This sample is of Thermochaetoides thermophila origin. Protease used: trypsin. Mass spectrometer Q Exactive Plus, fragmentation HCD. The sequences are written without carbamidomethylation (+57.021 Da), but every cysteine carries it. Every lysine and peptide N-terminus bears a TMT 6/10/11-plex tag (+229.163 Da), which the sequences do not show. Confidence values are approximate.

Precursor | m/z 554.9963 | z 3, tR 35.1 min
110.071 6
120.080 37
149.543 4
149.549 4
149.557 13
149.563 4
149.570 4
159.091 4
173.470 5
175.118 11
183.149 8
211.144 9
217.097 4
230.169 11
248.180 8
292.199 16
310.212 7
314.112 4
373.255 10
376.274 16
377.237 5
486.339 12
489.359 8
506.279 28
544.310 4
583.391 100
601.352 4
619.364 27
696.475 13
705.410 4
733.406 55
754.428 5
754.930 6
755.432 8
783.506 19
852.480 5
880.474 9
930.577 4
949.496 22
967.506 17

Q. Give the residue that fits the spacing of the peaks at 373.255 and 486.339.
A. A difference of 113.084 is observed; it matches leucine or isoleucine (L/I), residue mass 113.084.

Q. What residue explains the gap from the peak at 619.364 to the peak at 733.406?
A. Difference 114.042, in line with asparagine (N) (residue mass 114.043).

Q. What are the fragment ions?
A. 175.118: y1 | 373.255: y3 | 486.339: y4 | 583.391: y5 | 292.199: y5 2+ | 696.475: y6 | 783.506: y7 | 930.577: y8 | 377.237: b1 | 506.279: b2 | 619.364: b3 | 733.406: b4 | 880.474: b5 | 967.506: b6 | 601.352: b3-H2O | 949.496: b6-H2O | 705.410: a4 | 852.480: a5 | 183.149: LP-CO internal | 211.144: LP internal | 310.212: PLV internal | 120.080: F immonium | 230.169: whole tag

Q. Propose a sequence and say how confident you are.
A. FELNFSLPLVVR
P(correct): 0.99
Could also be: none close

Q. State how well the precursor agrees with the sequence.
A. Calculation gives m/z 554.9975, hence an error of -2.2 ppm.